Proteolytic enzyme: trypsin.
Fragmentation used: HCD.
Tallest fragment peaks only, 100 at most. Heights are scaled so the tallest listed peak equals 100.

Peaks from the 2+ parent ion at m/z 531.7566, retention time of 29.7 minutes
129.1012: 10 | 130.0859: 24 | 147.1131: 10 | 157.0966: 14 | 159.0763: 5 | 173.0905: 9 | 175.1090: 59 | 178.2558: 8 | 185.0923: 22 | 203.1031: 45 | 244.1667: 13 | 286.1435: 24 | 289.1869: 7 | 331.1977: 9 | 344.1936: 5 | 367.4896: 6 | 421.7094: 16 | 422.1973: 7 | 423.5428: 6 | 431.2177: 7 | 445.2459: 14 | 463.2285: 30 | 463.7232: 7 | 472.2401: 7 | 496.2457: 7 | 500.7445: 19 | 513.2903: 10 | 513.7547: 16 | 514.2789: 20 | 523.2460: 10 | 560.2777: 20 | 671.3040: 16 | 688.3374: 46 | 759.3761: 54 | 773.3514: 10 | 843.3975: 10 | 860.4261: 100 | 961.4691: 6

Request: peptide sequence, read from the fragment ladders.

For precursor m/z 531.7566 and charge 2+: neutral mass 1061.499 Da.

Stepping through the y ions from the C-terminus, beginning from water plus a proton (19.018):
y1 147.1131: +128.0953 = K
y2 244.1667: +97.0536 = P
y3 331.1977: +87.0310 = S
y4 445.2459: +114.0482 = N
y5 560.2777: +115.0318 = D
y6 688.3374: +128.0597 = Q
y7 759.3761: +71.0387 = A
y8 860.4261: +101.0500 = T
y9 961.4691: +101.0430 = T
Going from the last y ion to the whole peptide (MH+): 101.04 = T

Sequence matched: TTTAQDNSPK (theoretical mass 1061.499 Da).

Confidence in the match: 99%
Assigned peaks: y1-NH3+ = 130.09, y1+ = 147.11, a2+ = 175.11, b2-H2O+ = 185.09, b2+ = 203.10, y2+ = 244.17, b3-H2O+ = 286.14, y3+ = 331.20, y8-H2O++ = 421.71, y8-NH3++ = 422.20, y4+ = 445.25, y9-H2O++ = 472.24, prec-NH3++ = 523.25, y5+ = 560.28, y6-NH3+ = 671.30, y6+ = 688.34, y7+ = 759.38, y8-NH3+ = 843.40, y8+ = 860.43, y9+ = 961.47